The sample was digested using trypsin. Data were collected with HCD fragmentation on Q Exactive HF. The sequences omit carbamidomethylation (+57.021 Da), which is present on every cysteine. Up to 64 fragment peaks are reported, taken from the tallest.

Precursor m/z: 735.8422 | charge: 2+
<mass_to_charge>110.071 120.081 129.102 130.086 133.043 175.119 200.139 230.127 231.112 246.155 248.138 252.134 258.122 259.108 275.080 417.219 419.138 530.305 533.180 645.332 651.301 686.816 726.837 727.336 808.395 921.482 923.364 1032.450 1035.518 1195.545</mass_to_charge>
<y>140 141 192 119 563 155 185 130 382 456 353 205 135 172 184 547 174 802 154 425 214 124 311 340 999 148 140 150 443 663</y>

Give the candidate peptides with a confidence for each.
QFCNIYDIGGQR
Posterior probability: 99%

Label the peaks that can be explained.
[(175.119, "y(1)+"), (417.219, "y(4)+"), (530.305, "y(5)+"), (645.332, "y(6)+"), (808.395, "y(7)+"), (921.482, "y(8)+"), (1035.518, "y(9)+"), (1195.545, "y(10)+"), (258.122, "b(2)-H2O+"), (259.108, "b(2)-NH3+"), (419.138, "b(3)-NH3+"), (533.180, "b(4)-NH3+"), (923.364, "b(7)-H2O+"), (248.138, "a(2)+"), (726.837, "prec-H2O++"), (727.336, "prec-NH3++"), (275.080, "int CN"), (120.081, "Imm-F"), (133.043, "Imm-C(cam)")]